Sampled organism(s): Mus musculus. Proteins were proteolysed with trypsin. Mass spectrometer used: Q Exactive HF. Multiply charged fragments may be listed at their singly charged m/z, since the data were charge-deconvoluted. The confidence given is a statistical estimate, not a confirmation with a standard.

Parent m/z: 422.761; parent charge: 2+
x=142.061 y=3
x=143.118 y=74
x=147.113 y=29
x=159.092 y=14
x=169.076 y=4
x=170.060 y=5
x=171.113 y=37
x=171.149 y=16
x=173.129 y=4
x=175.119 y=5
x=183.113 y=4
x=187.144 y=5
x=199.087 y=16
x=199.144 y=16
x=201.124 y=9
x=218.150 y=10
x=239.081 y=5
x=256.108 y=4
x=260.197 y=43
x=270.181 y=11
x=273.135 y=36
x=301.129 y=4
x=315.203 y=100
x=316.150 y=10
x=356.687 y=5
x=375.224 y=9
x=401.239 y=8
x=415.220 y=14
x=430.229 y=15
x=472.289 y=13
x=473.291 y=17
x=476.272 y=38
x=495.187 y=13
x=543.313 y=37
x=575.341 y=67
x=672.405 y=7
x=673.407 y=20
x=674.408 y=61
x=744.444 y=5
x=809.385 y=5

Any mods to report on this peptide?
No modification to report.

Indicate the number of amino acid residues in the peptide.
Number of residues: 8.

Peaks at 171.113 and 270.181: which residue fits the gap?
They sit 99.068 apart, and that matches valine (V) (residue mass 99.068).

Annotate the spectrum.
147.113: y1, 260.197: y2, 375.224: y3, 476.272: y4, 575.341: y5, 674.408: y6, 171.113: b2, 270.181: b3, 143.118: a2, 171.149: int VV-CO, 173.129: int VT-CO, 183.113: int VT-H2O, 199.144: int VV, 201.124: int VT, 316.150: int VTD, 415.220: int VVTD

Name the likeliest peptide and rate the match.
- GLVVTDIK: high, 99%

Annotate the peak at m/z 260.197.
It is y2 at m/z 260.197: the last 2 residues (IK), charge 1+.